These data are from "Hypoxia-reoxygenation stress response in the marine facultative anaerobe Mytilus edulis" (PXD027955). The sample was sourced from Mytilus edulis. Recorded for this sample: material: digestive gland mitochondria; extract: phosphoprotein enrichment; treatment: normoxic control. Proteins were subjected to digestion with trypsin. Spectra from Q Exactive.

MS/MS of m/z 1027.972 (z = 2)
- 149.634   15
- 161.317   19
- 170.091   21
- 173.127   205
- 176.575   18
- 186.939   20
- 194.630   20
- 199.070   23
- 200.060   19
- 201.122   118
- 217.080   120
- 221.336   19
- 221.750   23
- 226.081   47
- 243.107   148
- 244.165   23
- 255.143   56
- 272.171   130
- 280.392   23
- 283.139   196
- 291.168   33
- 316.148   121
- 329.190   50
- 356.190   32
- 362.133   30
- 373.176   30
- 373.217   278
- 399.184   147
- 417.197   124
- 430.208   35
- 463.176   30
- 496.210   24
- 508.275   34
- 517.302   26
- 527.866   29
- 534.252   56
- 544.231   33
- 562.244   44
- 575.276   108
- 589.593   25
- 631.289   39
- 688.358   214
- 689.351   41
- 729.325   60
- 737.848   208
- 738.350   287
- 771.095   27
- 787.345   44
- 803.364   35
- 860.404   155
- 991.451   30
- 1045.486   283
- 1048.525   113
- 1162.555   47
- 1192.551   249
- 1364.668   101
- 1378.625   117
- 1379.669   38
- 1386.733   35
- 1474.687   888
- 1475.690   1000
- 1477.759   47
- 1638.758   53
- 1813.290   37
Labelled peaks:
  272.171 y2
  373.217 y3
  575.276 y5
  688.358 y6
  860.404 y8
  1045.486 y10
  1192.551 y11
  1474.687 y14
  737.848 y14(2+)
  201.122 b2
  316.148 b3
  417.197 b4
  255.143 y2-17
  356.190 y3-17
  729.325 y14-17(2+)
  399.184 b4-18
  562.244 b5-18
  991.451 b9-18
  173.127 a2
  199.070 internal DT-18
  217.080 internal DT
  243.107 internal GQG
  283.139 internal PGQ
  430.208 internal PGQF
  738.350 y14(2+) M+1
  1475.690 y14 M+1
Rank 1: TVDTYPGQFGQGDISDTPR as its M+1 isotope
Estimated probability: 70%
Runners-up: TVDTYPGQ[+0.9840]FGQGDISDTPR 20%
From protein: MFN2 (MEDL_27245, A0A8S3RX23)
Species: Mytilus edulis
Observed mass: 2053.929 Da (M+1 peak)